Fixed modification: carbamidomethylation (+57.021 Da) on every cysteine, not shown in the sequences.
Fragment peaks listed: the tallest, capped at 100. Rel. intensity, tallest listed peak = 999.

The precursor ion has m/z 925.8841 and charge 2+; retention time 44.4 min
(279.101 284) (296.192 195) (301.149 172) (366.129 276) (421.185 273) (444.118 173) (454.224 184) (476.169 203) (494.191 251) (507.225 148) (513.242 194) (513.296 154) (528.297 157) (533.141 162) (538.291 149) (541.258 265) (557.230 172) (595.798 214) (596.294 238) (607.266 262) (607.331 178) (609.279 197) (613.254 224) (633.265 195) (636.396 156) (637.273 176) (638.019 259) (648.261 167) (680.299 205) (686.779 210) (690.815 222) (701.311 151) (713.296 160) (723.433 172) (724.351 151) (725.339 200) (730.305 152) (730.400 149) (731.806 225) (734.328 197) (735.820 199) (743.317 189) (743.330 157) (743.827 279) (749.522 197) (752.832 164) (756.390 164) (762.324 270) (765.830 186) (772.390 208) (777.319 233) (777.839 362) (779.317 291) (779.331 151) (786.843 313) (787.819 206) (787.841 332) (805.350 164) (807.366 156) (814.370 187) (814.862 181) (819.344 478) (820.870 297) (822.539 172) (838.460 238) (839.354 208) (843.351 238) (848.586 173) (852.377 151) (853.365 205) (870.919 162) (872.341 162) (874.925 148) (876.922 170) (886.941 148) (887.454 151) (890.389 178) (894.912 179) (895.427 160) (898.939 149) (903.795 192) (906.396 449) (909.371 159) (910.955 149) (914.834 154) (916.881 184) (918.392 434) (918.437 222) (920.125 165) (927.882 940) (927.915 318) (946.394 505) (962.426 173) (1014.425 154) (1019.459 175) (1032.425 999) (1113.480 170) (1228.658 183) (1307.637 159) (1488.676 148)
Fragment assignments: 279.101 = y2 +ME, 366.129 = y3 +S, 494.191 = y4 +Q, 607.266 = y5 +L, 819.344 = y7 +PD, 906.396 = y8 +S, 1019.459 = y9 +L, 421.185 = b3 +IFC, 1032.425 = b9, 743.330 = b13++, 786.843 = b14++ +S, 852.377 = b15++ +M, 476.169 = y4-H2O, 1014.425 = b9-H2O, 734.328 = b13-H2O++, 777.839 = b14-H2O++, 843.351 = b15-H2O++, 916.881 = parent-H2O++, 454.224 = int. PDLQ, 541.258 = int. PDLQS, 743.827 = b13++ iso1
Rank 1: IFCCHGGLSPDLQSME, 0.99
Elemental formula: C77H119N21O26S3 | Calculated monoisotopic mass: 1849.7797 Da | Precursor mass error: -14.1 ppm | Matched intensity: 28% | Measured neutral mass: 1849.754 Da | Specificity: one end was not made by the enzyme

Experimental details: Washed sperm were sonicated in lysis buffer, and protein was quantified by BCA and digested with trypsin. Peptides were separated on a 25 cm C18 column with a nanoElute UHPLC and analysed label-free on a timsTOF Pro in PASEF mode. Recorded for this sample: organism: Macaca fascicularis; material: sperm. The protease here was trypsin. Acquisition was done on timsTOF Pro.